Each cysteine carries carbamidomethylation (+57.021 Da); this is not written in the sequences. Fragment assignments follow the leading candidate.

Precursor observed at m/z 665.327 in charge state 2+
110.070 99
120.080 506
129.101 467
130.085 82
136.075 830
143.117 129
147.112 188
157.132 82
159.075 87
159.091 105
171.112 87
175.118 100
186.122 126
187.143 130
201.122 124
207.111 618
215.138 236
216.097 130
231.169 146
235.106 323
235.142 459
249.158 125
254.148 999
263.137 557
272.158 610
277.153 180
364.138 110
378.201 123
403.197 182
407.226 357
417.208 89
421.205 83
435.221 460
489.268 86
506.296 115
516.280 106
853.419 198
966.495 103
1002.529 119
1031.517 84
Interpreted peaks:
immonium F: 120.08
y1-18: 129.10
y1-17: 130.09
immonium Y: 136.08
y1: 147.11
a2: 207.11
b2: 235.11
y7: 853.42
y8: 966.50
First choice: SFEICAIQAYK
Match confidence: low, 60%
Neutral mass: 1328.639 Da

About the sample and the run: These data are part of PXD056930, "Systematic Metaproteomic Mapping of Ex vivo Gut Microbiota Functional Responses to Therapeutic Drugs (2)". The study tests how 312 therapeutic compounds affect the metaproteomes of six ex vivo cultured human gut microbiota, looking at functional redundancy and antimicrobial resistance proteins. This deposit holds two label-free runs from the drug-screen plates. Recorded for this sample: organism: human gut metagenome; material: feces (ex vivo cultured gut microbiota). The sample was digested using trypsin. The peptide ions were fragmented by HCD; the mass spectrometer was Orbitrap Exploris 480.